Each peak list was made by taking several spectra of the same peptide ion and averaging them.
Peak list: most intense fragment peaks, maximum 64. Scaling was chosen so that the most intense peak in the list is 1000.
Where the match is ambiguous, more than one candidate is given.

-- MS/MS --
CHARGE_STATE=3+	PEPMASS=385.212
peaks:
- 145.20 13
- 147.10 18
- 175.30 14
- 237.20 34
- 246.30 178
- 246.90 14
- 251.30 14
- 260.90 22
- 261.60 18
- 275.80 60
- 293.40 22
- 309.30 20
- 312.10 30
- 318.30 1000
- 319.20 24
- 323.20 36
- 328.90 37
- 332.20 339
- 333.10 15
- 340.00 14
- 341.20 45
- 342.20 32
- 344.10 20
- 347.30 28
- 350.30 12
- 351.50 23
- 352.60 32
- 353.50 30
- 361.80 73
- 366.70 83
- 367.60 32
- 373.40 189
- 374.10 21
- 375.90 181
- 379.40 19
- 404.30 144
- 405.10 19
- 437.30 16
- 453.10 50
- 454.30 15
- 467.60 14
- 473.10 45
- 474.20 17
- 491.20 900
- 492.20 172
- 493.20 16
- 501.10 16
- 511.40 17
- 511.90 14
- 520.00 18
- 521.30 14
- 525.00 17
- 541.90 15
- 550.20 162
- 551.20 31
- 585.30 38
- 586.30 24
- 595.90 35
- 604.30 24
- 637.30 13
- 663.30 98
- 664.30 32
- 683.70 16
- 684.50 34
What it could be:
1. DSHLPISGSIK [0.99]
Chemical formula: C50H84N14O17
Backbone bonds with an ion: 6 of 10
Protein: D-serine dehydratase (dsdA, P00926)
Protein positions: 108-118
Protein's organism: Escherichia coli
Stretches of unproven order: D1-S2, H3-L4, S9-K11
Explained peaks:
- 347.30: y3
- 491.20: y5
- 246.30: y5 2+
- 604.30: y6
- 318.30: y9 3+
- 453.10: b4
- 550.20: b5
- 663.30: b6
- 332.20: b6 2+
- 375.90: b7 2+
- 366.70: b7-H2O 2+
- 312.10: a3
- 404.30: b8 2+ or y4
- 454.30: b4 isotope
- 492.20: y5 isotope
- 551.20: b5 isotope
- 664.30: b6 isotope

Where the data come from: The sample material stems from Escherichia coli. Fragmentation mode: CID. Fragment m/z values are accurate only to about 0.5.